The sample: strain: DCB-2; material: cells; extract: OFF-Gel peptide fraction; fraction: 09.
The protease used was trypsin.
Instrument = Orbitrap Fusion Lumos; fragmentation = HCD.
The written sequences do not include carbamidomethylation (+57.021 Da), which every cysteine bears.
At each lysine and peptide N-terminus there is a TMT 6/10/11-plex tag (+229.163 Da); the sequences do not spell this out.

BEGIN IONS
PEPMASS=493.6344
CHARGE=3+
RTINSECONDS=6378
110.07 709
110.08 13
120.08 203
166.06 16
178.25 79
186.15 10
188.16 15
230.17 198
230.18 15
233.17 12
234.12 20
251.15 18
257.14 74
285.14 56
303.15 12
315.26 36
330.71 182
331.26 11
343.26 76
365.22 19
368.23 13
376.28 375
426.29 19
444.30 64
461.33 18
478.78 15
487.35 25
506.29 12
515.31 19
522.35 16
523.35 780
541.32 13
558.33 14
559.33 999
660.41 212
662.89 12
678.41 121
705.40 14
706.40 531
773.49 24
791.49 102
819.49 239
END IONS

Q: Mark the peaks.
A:
m/z 376.28: y1
m/z 523.35: y2
m/z 660.41: y3
m/z 330.71: y3(2+)
m/z 773.49: y4
m/z 343.26: b1
m/z 444.30: b2
m/z 559.33: b3
m/z 706.40: b4
m/z 819.49: b5
m/z 478.78: b6(2+)
m/z 426.29: b2-18
m/z 541.32: b3-18
m/z 315.26: a1
m/z 678.41: a4
m/z 791.49: a5
m/z 251.15: int. LH
m/z 257.14: int. HF-28
m/z 285.14: int. HF
m/z 110.07: imm H
m/z 120.08: imm F
m/z 230.17: intact tag

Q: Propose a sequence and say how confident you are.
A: LTDFLHFK
Estimated confidence: very strong

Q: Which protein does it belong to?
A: Uroporphyrinogen decarboxylase (URO-D) domain-containing protein (Dhaf_1897, B8FQP8), residues 246 to 253.